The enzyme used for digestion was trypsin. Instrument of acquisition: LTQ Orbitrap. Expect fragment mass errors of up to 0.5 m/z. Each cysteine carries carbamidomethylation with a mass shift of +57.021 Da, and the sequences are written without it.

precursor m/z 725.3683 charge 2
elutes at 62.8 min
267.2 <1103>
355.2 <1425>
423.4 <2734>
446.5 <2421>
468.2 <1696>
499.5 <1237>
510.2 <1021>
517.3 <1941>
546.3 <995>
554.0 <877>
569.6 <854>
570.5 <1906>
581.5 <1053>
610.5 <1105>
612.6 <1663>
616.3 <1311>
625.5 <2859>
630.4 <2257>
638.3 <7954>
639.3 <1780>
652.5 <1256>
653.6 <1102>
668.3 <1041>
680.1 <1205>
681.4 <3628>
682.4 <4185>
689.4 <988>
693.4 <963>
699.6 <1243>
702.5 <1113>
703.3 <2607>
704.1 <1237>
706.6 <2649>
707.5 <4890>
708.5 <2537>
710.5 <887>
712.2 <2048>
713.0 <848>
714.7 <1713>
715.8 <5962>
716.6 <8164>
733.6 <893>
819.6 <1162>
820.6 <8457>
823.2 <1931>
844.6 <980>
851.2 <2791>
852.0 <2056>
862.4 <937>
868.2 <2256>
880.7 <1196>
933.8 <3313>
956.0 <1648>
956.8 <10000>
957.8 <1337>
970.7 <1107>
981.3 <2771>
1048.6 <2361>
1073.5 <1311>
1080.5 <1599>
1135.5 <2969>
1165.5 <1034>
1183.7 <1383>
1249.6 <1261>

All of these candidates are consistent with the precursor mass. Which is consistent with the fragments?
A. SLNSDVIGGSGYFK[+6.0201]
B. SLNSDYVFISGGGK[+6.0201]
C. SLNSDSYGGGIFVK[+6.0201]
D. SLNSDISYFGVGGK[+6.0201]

It is D, SLNSDISYFGVGGK[+6.0201].

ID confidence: almost certain, 99%
Fragment ions: 267.2 [y3+]; 423.4 [y5+]; 570.5 [y6+]; 733.6 [y7+]; 820.6 [y8+]; 933.8 [y9+]; 1048.6 [y10+]; 1249.6 [y12+]; 625.5 [y12++]; 517.3 [b5+]; 630.4 [b6+]; 1183.7 [b11+]; 689.4 [a7+]; 716.6 [precursor-H2O++]